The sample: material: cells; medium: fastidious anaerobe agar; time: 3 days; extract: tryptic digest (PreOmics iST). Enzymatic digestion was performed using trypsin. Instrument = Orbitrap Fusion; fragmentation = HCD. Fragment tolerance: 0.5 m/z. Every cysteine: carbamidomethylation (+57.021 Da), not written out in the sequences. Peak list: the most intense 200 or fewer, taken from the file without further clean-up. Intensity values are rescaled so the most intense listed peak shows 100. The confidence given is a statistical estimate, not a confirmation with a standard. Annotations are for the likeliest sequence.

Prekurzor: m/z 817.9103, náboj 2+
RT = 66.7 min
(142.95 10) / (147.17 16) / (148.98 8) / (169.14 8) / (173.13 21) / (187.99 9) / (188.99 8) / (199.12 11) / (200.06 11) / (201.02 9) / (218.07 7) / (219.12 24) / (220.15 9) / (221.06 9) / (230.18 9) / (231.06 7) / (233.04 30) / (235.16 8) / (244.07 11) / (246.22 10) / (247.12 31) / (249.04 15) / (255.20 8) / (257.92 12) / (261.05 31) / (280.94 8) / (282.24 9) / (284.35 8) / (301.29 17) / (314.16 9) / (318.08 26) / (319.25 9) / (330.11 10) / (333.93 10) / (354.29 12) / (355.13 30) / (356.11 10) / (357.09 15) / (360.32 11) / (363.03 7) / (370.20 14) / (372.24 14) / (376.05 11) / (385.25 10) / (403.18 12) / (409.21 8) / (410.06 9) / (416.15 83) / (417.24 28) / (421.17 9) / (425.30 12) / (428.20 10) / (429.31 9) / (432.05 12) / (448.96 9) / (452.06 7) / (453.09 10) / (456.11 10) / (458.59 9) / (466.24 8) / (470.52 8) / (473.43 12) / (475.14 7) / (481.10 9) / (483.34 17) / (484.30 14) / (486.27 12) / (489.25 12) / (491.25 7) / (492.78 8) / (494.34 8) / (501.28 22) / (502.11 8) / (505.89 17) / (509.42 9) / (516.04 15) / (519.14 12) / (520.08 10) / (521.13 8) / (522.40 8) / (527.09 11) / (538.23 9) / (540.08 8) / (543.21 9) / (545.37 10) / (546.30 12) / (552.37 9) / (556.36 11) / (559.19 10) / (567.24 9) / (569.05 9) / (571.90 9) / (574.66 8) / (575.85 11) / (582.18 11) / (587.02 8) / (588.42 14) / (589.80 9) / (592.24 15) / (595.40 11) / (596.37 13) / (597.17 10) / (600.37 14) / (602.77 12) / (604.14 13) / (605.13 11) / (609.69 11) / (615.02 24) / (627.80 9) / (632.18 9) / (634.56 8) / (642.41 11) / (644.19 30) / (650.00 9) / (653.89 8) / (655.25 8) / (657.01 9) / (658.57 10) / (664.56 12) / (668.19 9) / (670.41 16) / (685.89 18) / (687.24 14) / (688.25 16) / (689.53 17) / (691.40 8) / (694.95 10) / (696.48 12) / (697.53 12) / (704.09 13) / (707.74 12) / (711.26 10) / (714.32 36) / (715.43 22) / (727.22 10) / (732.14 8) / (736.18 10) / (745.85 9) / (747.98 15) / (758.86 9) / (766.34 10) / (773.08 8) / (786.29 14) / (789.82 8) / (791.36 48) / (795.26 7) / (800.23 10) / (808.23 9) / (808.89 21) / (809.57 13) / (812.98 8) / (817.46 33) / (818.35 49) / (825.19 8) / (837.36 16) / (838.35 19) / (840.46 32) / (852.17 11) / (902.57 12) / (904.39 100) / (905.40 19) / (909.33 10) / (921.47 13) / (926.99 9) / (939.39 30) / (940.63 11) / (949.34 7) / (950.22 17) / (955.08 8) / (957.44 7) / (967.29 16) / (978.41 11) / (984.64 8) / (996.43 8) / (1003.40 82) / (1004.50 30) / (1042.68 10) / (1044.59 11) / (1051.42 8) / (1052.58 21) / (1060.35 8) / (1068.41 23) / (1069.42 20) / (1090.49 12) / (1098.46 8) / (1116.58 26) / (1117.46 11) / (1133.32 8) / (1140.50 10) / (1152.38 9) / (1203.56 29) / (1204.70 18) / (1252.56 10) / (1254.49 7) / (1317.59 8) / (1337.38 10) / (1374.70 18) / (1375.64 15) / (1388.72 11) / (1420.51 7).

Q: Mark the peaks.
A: y2+ +AK at 218.07, y4+ +PT at 416.15, y6+ +VE at 644.19, y7+ +M[Oxidation] at 791.36, y8+ +L at 904.39, y9+ +V at 1003.40, y10+ +L at 1116.58, y11+ +S at 1203.56, y12+ +N at 1317.59, y13+ +G at 1374.70, b2+ +ME at 261.05, b3+ +G at 318.08, b4+ +N at 432.05, b5+ +S at 519.14, b6+ +L at 632.18, b10+ at 1090.49, y2-H2O+ at 200.06, a2+ at 233.04, a5+ at 491.25, a6+ at 604.14, parent-H2O++ at 808.89, y4+ 13C at 417.24, y8+ 13C at 905.40, y9+ 13C at 1004.50, y10+ 13C at 1117.46, y11+ 13C at 1204.70, y13+ 13C at 1375.64

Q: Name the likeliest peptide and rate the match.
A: MEGNSLVLM[Oxidation]VEPTAK
ID confidence: 0.99